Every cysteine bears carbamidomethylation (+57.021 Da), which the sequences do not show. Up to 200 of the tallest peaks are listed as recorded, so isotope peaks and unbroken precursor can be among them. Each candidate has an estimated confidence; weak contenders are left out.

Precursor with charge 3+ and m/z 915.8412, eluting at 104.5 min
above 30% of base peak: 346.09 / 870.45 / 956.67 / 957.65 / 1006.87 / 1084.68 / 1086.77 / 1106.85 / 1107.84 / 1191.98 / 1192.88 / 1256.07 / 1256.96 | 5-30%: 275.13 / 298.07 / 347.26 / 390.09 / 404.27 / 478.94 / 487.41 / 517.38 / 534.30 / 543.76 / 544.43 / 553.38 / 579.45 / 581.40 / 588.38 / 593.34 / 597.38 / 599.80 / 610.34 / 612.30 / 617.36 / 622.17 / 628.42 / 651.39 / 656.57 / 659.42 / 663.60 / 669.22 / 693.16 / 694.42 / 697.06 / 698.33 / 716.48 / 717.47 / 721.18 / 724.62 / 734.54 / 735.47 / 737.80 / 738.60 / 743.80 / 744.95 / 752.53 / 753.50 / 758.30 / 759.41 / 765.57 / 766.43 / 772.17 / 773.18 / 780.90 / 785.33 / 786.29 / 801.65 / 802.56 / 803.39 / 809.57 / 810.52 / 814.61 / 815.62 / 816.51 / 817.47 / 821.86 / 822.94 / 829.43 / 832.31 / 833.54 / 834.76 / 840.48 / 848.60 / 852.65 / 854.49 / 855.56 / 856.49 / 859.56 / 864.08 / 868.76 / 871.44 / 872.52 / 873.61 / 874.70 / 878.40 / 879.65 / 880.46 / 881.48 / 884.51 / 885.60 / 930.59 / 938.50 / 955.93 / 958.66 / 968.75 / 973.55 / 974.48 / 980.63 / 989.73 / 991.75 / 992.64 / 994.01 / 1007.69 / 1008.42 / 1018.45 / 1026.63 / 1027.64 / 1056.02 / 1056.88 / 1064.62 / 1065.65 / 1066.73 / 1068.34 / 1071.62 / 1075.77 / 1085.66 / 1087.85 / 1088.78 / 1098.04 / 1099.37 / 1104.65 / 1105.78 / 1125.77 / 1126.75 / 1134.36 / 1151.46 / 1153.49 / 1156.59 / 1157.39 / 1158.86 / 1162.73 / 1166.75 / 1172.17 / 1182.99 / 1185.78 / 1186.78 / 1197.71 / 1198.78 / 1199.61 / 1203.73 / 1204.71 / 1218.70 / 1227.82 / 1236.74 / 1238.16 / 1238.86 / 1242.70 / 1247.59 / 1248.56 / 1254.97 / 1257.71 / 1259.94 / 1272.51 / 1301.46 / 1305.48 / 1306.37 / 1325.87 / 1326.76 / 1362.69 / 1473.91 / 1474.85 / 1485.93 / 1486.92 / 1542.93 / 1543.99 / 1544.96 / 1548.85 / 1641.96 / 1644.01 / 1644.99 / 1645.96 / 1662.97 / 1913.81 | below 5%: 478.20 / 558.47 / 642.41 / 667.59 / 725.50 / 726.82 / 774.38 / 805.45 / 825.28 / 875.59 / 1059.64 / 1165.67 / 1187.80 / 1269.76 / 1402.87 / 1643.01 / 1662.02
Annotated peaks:
y3: 275.13
y4: 404.27
y5: 517.38
y6: 588.38
y7: 659.42
y9: 859.56
y10: 956.67
y11: 1084.68
y12: 1197.71
y13: 1254.97
y14: 1325.87
y15: 1485.93
y16: 1542.93
y16^2: 772.17
y17: 1641.96
y17^2: 821.86
y18^2: 878.40
y21^2: 1006.87
y23^2: 1106.85
y24^2: 1156.59
y25^2: 1191.98
y26^2: 1256.07
y27^3: 870.45
b5: 534.30
b7: 734.54
b8: 833.54
b10: 991.75
b11: 1104.65
b12: 1203.73
b16: 1548.85
b17: 1662.02
b7-H2O: 716.48
b8-H2O: 815.62
b10-H2O: 973.55
b11-H2O: 1086.77
b12-H2O: 1185.78
b13-H2O: 1242.70
b7-H2O iso1: 717.47
b8-H2O iso1: 816.51
b10-H2O iso1: 974.48
b10 iso1: 992.64
y11 iso1: 1085.66
b11-H2O iso1: 1087.85
b12-H2O iso1: 1186.78
y12 iso1: 1198.78
y14 iso1: 1326.76
y15 iso1: 1486.92
y17 iso1: 1643.01
Candidate: HPEAVTVVTGIVGCAGLKPTVAAIEAGK
Reliability: high
Mods: only the fixed ones; Formula: C121H205N33O37S; Monoisotopic mass: 2744.4895 Da; Mass error: +4.5 ppm; Cleavages seen: 22 of 27; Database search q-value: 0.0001; Order not fixed by the main ion series: T6-V7, T9-G10, T20-V21, A26-K28

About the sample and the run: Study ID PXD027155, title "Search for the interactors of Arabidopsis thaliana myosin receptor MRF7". The sample material stems from Arabidopsis thaliana. The sample: strain: Col-0; material: whole seedlings; genotype: overexpression of GFP-ΔMRF7 (lacking DUF593); treatment: GFP-Trap pull-down; time: 2 weeks; medium: half-strength MS agar; extract: GFP-Trap co-immunoprecipitate, in-gel trypsin digest. Enzymatic digestion was performed using trypsin. MS/MS on LTQ Orbitrap Velos, fragmentation by CID. The fragment scans are low resolution (about ±0.5 m/z).